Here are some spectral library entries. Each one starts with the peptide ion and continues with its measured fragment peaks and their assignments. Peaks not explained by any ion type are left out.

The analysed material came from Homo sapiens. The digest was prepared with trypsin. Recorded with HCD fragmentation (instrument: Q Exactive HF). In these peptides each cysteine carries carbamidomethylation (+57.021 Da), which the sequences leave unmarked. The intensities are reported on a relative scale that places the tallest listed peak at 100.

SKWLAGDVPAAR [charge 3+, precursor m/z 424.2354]
101.072 4 (int AG-CO)
129.067 2 (int AG)
141.103 4 (int PA-CO)
158.093 4 (y1-NH3)
159.091 5 (Imm-W)
169.098 6 (int PA)
175.119 14 (y1)
207.627 51 (y4++)
216.135 7 (b2)
229.130 2 (y2-NH3)
244.092 4 (int AGD)
246.156 7 (y2)
257.162 4 (y5++)
300.169 7 (y3-NH3)
317.193 24 (y3)
371.207 3 (int WLA)
384.203 3 (b3-H2O)
397.220 6 (y4-NH3)
402.211 6 (b3)
414.246 100 (y4)
513.313 3 (y5)
515.296 9 (b4)
586.333 3 (b5)
643.355 2 (b6)
758.385 22 (b7)
ID confidence: 99%

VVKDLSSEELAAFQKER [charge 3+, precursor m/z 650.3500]
171.149 87 (a2)
175.119 31 (y1)
199.144 14 (b2)
304.162 16 (y2)
432.259 17 (y3)
542.282 14 (b10-NH3++)
560.319 18 (y4)
584.305 50 (y15+++)
697.848 25 (y12++)
698.356 30 (y12++ M+1)
707.385 49 (y5)
754.389 39 (y13++)
778.422 78 (y6)
811.910 64 (y14++)
849.457 74 (y7)
875.952 100 (y15++)
962.541 27 (y8)
987.497 37 (b9)
1091.572 19 (y9)
1307.649 16 (y11)
ID confidence: 99%